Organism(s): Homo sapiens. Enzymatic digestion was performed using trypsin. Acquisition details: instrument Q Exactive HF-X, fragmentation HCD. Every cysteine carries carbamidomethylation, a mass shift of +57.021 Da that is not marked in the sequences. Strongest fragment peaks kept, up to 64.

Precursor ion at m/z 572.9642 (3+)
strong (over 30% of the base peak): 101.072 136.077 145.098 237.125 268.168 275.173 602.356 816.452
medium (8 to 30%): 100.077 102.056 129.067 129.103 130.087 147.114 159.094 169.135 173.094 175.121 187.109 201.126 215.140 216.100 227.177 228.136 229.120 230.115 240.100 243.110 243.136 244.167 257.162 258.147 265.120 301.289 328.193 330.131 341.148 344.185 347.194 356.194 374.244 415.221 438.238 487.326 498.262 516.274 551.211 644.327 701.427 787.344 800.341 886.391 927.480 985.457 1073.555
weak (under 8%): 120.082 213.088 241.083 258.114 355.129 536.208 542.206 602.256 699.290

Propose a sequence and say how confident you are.
ATLETQEQDVDLVQK - secure

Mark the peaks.
101.07 → Q immonium
102.06 → E immonium
129.10 → y1-H2O
130.09 → y1-NH3
145.10 → a2
147.11 → y1
173.09 → b2
244.17 → y4++
257.16 → y2-H2O
258.15 → y2-NH3
268.17 → b3-H2O
275.17 → y2
330.13 → internal DVD
344.19 → internal TLE
374.24 → y3
415.22 → b4
487.33 → y4
498.26 → b5-H2O
516.27 → b5
602.36 → y5
644.33 → b6
701.43 → y6
816.45 → y7
927.48 → y8-NH3
1073.56 → y9

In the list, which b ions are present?
b2, b4, b5 and b6.